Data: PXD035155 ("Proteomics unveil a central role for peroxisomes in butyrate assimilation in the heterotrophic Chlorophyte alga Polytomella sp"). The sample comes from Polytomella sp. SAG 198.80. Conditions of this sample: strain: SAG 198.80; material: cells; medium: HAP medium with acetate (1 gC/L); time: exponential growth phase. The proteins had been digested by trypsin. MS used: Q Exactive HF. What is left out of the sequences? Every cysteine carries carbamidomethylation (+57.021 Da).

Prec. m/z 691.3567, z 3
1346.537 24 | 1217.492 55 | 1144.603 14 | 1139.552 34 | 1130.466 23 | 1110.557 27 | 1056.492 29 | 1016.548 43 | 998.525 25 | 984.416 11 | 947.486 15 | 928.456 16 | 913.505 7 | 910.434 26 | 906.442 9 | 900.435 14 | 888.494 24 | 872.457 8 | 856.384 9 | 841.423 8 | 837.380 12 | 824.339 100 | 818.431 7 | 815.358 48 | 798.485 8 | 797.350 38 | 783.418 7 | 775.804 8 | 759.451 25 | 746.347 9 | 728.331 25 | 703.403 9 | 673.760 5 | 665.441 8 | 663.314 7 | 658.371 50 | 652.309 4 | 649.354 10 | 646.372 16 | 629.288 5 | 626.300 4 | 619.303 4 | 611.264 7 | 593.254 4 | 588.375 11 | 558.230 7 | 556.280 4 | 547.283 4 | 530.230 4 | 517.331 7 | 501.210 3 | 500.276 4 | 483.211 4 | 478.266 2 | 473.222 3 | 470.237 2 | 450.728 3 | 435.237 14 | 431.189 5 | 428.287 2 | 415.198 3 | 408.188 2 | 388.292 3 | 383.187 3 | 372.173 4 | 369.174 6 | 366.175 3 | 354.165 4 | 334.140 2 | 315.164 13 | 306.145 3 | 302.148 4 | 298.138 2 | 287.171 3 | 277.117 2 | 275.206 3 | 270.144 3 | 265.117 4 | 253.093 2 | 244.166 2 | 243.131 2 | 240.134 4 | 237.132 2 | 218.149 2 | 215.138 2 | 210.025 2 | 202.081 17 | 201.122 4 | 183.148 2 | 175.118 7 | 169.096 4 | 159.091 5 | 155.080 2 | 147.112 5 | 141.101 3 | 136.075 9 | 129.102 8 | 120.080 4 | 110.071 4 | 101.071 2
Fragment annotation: immonium Q = 101.071 | immonium H = 110.071 | y(1)-H2O = 129.102 | immonium Y = 136.075 | y(1) = 147.112 | a(2) = 265.117 | y(2) = 275.206 | internal ELE-H2O = 354.165 | internal ELE = 372.173 | y(3) = 388.292 | b(7) 2+ = 408.188 | y(8)-NH3 2+ = 500.276 | y(4) = 517.331 | a(4) = 530.230 | b(4) = 558.230 | y(5) = 646.372 | b(6) = 728.331 | y(6) = 759.451 | b(7)-H2O = 797.350 | b(7) = 815.358 | y(7) = 888.494 | b(8)-H2O = 910.434 | b(8) = 928.456 | y(8)-H2O = 998.525 | y(8) = 1016.548 | b(9) = 1056.492 | y(9) = 1144.603
Candidate sequences: {"YEQHVASLQQELEELKK": "99%"}
PTMs: none; Chemical formula: C91H146N24O31; Monoisotopic mass: 2071.0586 Da; Bond coverage: 12 of 16; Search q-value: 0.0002